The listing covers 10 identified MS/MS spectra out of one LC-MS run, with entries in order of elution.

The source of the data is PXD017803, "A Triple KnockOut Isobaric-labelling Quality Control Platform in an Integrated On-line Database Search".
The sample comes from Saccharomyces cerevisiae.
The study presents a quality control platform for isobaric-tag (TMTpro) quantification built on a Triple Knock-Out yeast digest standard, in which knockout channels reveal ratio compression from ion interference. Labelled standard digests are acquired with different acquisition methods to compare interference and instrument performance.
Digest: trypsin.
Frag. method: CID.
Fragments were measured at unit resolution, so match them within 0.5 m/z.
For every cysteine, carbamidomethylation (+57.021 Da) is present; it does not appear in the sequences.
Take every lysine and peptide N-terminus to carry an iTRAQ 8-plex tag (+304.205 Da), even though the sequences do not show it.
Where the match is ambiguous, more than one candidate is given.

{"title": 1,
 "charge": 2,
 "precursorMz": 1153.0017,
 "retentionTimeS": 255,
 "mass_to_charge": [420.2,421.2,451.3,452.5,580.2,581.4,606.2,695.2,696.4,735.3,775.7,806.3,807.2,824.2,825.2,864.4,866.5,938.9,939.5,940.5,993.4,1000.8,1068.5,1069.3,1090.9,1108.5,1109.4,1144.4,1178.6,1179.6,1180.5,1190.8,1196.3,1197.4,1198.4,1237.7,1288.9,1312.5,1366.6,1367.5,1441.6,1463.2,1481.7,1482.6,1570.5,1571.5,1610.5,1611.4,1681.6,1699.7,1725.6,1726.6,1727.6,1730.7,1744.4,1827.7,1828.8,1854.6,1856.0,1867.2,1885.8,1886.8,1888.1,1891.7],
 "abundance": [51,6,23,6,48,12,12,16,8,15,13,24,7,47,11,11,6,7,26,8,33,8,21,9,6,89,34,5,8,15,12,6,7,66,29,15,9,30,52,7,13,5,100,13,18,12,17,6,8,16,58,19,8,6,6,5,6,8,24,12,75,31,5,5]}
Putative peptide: DGEEEEDEEDEDEK (near certain, 99%)
Chemical formula: C78[13C]14H141N21[15N]2O45 | Error: +1.1 ppm | Source protein: Vacuolar-sorting protein SNF7 (SNF7, P39929) | Precursor neutral mass: 2303.989 Da
Peak annotations: 451.3 y1+, 580.2 y2+, 695.2 y3+, 824.2 y4+, 939.5 y5+, 1068.5 y6+, 1197.4 y7+, 1312.5 y8+, 1441.6 y9+, 1570.5 y10+, 1699.7 y11+, 1885.8 y13+, 420.2 b1+, 606.2 b3+, 735.3 b4+, 864.4 b5+, 993.4 b6+, 1108.5 b7+, 1237.7 b8+, 1366.6 b9+, 1481.7 b10+, 1610.5 b11+, 1725.6 b12+, 1854.6 b13+, 806.3 y4-H2O+, 1179.6 y7-H2O+, 1681.6 y11-H2O+, 421.2 b1+ iso1, 452.5 y1+ iso1, 696.4 y3+ iso1, 807.2 y4-H2O+ iso1, 825.2 y4+ iso1, 940.5 y5+ iso1, 1069.3 y6+ iso1, 1109.4 b7+ iso1, 1180.5 y7-H2O+ iso1, 1198.4 y7+ iso1, 1367.5 b9+ iso1, 1482.6 b10+ iso1, 1571.5 y10+ iso1, 1611.4 b11+ iso1, 1726.6 b12+ iso1, 1886.8 y13+ iso1

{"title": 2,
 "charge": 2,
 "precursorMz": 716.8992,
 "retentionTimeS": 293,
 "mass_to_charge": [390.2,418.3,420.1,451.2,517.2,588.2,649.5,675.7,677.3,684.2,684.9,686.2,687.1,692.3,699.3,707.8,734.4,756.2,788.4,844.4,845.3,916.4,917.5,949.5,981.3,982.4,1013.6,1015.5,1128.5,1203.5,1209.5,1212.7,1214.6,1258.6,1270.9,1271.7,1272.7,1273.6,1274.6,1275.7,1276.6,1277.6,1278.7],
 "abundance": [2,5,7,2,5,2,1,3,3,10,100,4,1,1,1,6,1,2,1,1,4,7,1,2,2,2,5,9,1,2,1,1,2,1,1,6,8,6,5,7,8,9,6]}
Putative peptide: DSGIGM(ox)TK (very likely, 90%)
Chemical formula: C46[13C]14H105N15[15N]2O20S | Error: -1.0 ppm | Precursor neutral mass: 1431.784 Da
Peak annotations: 451.2 y1+, 1013.6 y7+, 420.1 b1+, 677.3 b4+, 707.8 precursor-H2O++

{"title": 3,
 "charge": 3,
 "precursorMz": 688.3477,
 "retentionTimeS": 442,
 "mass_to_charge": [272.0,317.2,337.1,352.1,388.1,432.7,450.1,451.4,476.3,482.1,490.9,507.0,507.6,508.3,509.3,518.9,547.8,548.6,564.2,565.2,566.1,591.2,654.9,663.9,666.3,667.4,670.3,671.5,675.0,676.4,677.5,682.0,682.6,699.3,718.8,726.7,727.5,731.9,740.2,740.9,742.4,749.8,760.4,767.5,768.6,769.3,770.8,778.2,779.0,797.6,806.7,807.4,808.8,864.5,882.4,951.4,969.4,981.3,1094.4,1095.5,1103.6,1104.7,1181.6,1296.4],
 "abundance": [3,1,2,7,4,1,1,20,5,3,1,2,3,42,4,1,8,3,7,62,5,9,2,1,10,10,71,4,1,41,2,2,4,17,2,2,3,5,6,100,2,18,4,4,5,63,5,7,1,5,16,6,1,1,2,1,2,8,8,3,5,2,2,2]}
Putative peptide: DDDTTEISDTTGGK (near certain, 99%)
Chemical formula: C70[13C]14H139N21[15N]2O36 | Error: +2.4 ppm | Source protein: Eukaryotic initiation factor 4F subunit p130 (TIF4632, P39936) | Precursor neutral mass: 2062.021 Da
Peak annotations: 451.4 y1+, 508.3 y2+, 565.2 y3+, 666.3 y4+, 767.5 y5+, 882.4 y6+, 969.4 y7+, 981.3 b6+, 1094.4 b7+, 547.8 b7++, 591.2 b8++, 699.3 b10++, 749.8 b11++, 778.2 b12++, 806.7 b13++, 476.3 y7-H2O++, 740.9 b11-H2O++, 769.3 b12-H2O++, 509.3 y2+ iso1, 566.1 y3+ iso1, 1095.5 b7+ iso1

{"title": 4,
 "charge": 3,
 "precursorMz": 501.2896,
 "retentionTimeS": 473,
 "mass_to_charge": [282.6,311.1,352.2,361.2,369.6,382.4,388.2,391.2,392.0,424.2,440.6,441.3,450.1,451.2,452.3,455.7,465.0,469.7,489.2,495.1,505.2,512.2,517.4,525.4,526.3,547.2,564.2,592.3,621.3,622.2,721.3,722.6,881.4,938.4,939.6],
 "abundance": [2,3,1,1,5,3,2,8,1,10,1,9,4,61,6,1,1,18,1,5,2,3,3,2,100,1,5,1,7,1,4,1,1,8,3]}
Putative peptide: TVSECGLK (near certain, 99%)
Chemical formula: C50[13C]14H112N16[15N]2O20S | Error: +2.5 ppm | Source protein: UV excision repair protein RAD23 (RAD23, P32628) | Precursor neutral mass: 1500.847 Da
Peak annotations: 451.2 y1+, 282.6 y2++, 621.3 y3+, 311.1 y3++, 391.2 y4++, 505.2 b2+, 592.3 b3+, 721.3 b4+, 441.3 b5++, 938.4 b6+, 469.7 b6++, 526.3 b7++, 517.4 b7-H2O++, 495.1 precursor-H2O+++, 452.3 y1+ iso1, 622.2 y3+ iso1, 939.6 b6+ iso1

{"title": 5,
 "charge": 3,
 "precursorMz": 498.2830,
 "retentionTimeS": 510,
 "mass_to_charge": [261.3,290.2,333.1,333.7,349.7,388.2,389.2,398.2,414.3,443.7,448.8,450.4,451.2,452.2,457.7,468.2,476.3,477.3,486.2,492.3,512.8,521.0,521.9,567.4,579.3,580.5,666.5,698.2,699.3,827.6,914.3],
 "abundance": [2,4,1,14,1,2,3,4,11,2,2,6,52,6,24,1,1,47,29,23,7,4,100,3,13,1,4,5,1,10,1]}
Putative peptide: YVMESGAK (near certain, 99%)
Chemical formula: C52[13C]14H109N15[15N]2O19S | Error: +3.7 ppm | Source protein: Small ribosomal subunit protein uS3 (RPS3, P05750) | Precursor neutral mass: 1491.827 Da
Peak annotations: 451.2 y1+, 579.3 y3+, 290.2 y3++, 666.5 y4+, 333.7 y4++, 398.2 y5++, 567.4 b2+, 698.2 b3+, 827.6 b4+, 414.3 b4++, 457.7 b5++, 486.2 b6++, 521.9 b7++, 389.2 y5-H2O++, 448.8 b5-H2O++, 477.3 b6-H2O++, 512.8 b7-H2O++, 492.3 precursor-H2O+++, 452.2 y1+ iso1, 699.3 b3+ iso1

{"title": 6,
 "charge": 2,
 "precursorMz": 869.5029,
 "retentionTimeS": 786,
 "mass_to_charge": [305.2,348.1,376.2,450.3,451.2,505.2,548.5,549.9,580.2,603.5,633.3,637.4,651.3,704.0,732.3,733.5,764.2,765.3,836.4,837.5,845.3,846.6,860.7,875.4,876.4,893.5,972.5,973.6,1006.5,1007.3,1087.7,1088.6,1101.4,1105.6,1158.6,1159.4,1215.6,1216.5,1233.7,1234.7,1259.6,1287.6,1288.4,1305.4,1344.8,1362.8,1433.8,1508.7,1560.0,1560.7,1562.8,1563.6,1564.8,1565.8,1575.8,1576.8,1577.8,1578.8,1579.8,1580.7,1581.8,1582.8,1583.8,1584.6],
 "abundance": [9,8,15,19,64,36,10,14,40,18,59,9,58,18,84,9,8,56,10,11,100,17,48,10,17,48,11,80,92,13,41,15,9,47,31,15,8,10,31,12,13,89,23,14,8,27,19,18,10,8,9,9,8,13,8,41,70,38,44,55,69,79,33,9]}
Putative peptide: AEQVLQNAEK (near certain, 99%)
Chemical formula: C61[13C]14H128N20[15N]2O24 | Error: +1.7 ppm | Source protein: Fimbrin (SAC6, P32599) | Precursor neutral mass: 1736.991 Da
Peak annotations: 451.2 y1+, 580.2 y2+, 651.3 y3+, 765.3 y4+, 893.5 y5+, 1006.5 y6+, 1105.6 y7+, 1233.7 y8+, 1362.8 y9+, 376.2 b1+, 505.2 b2+, 633.3 b3+, 732.3 b4+, 845.3 b5+, 973.6 b6+, 1087.7 b7+, 1158.6 b8+, 1287.6 b9+, 875.4 y5-H2O+, 876.4 y5-NH3+, 1215.6 y8-H2O+, 1344.8 y9-H2O+, 348.1 a1+, 1259.6 a9+, 860.7 precursor-H2O++, 733.5 b4+ iso1, 1007.3 y6+ iso1, 1159.4 b8+ iso1, 1234.7 y8+ iso1, 1288.4 b9+ iso1

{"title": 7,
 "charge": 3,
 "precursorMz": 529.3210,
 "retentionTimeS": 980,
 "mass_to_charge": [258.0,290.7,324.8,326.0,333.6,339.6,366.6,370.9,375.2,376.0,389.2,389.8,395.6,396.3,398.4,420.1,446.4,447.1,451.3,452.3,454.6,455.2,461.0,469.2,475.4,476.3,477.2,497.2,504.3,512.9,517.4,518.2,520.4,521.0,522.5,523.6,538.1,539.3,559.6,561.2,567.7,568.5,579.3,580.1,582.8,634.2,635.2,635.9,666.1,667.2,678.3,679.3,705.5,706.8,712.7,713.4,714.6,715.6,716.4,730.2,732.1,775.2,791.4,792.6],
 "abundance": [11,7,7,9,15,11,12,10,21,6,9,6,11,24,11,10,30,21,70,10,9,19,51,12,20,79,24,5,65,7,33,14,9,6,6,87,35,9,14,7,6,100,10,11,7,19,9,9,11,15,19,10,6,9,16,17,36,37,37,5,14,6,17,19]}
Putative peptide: M(ox)LIIEQSK (near certain, 99%)
Chemical formula: C56[13C]14H124N16[15N]2O20S | Error: +2.6 ppm | Source protein: T-complex protein 1 subunit epsilon (CCT5, P40413) | Precursor neutral mass: 1584.941 Da
Peak annotations: 451.3 y1+, 538.1 y2+, 666.1 y3+, 398.4 y4++, 454.6 y5++, 567.7 y7++, 678.3 b3+, 791.4 b4+, 396.3 b4++, 461.0 b5++, 568.5 b7++, 523.6 precursor-H2O+++, 452.3 y1+ iso1, 539.3 y2+ iso1, 679.3 b3+ iso1

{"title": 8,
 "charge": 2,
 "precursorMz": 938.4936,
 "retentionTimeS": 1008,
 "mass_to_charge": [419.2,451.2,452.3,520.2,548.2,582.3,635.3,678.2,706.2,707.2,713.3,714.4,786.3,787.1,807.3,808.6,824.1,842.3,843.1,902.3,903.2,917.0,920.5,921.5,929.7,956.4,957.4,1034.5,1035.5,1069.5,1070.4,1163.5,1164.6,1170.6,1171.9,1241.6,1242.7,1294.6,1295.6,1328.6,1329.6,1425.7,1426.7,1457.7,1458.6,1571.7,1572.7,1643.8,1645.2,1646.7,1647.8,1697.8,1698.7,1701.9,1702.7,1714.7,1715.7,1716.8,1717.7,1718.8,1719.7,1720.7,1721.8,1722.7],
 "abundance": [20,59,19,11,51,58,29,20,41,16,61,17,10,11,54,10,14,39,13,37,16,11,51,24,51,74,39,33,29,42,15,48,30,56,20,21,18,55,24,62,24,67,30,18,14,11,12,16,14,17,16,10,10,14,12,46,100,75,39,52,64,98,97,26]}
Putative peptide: NESATINEMMK (near certain, 99%)
Chemical formula: C64[13C]14H134N20[15N]2O26S2 | Error: +1.9 ppm | Source protein: Fatty acid synthase subunit alpha (FAS2, P19097) | Precursor neutral mass: 1874.973 Da
Peak annotations: 451.2 y1+, 582.3 y2+, 713.3 y3+, 842.3 y4+, 956.4 y5+, 1069.5 y6+, 1170.6 y7+, 1241.6 y8+, 1328.6 y9+, 1457.7 y10+, 419.2 b1+, 548.2 b2+, 635.3 b3+, 706.2 b4+, 807.3 b5+, 920.5 b6+, 1034.5 b7+, 1163.5 b8+, 1294.6 b9+, 1425.7 b10+, 520.2 a2+, 678.2 a4+, 929.7 precursor-H2O++, 452.3 y1+ iso1, 707.2 b4+ iso1, 714.4 y3+ iso1, 921.5 b6+ iso1, 957.4 y5+ iso1, 1070.4 y6+ iso1, 1164.6 b8+ iso1, 1242.7 y8+ iso1, 1295.6 b9+ iso1, 1329.6 y9+ iso1, 1426.7 b10+ iso1, 1458.6 y10+ iso1

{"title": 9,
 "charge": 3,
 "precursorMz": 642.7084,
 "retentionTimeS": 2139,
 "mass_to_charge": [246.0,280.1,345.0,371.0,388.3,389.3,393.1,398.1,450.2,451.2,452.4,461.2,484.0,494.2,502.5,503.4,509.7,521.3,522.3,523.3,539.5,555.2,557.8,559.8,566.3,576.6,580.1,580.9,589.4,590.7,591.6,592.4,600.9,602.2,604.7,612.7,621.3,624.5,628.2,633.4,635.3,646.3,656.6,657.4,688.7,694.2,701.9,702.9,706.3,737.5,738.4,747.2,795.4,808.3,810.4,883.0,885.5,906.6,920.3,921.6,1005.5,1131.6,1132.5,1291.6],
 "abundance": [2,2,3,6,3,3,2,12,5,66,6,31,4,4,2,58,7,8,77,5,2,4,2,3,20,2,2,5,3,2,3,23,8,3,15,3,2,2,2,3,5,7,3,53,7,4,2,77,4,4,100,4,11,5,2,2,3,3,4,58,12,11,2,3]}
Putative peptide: QGFGNLPICIAK (near certain, 99%)
Chemical formula: C73[13C]14H144N22[15N]2O22S | Error: +0.8 ppm | Precursor neutral mass: 1925.103 Da
Peak annotations: 451.2 y1+, 522.3 y2+, 635.3 y3+, 795.4 y4+, 398.1 y4++, 1005.5 y6+, 503.4 y6++, 559.8 y7++, 694.2 b4+, 808.3 b5+, 921.6 b6+, 461.2 b6++, 509.7 b7++, 1131.6 b8+, 566.3 b8++, 1291.6 b9+, 646.3 b9++, 702.9 b10++, 738.4 b11++, 523.3 y2+ iso1, 1132.5 b8+ iso1

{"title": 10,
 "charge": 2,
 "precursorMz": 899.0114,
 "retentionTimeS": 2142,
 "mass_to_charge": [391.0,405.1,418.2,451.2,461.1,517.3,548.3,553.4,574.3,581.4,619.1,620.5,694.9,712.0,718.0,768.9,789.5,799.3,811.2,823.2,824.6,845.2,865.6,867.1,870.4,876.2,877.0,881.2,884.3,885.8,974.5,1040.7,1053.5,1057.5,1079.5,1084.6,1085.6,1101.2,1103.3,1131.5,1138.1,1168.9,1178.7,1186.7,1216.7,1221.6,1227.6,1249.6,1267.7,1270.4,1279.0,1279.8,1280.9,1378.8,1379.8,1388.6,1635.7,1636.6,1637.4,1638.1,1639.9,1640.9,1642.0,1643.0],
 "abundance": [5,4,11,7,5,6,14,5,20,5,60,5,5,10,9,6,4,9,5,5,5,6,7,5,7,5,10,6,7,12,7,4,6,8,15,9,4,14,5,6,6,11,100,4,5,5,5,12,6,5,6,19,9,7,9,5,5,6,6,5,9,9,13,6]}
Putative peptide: YILEYVTCK (very likely, 90%)
Chemical formula: C69[13C]14H133N17[15N]2O22S | Error: +4.4 ppm | Source protein: Eukaryotic translation initiation factor 2 subunit beta (SUI3, P09064) | Precursor neutral mass: 1796.008 Da
Peak annotations: 451.2 y1+, 974.5 y5+, 1216.7 y7+, 581.4 b2+, 1186.7 b7+, 553.4 a2+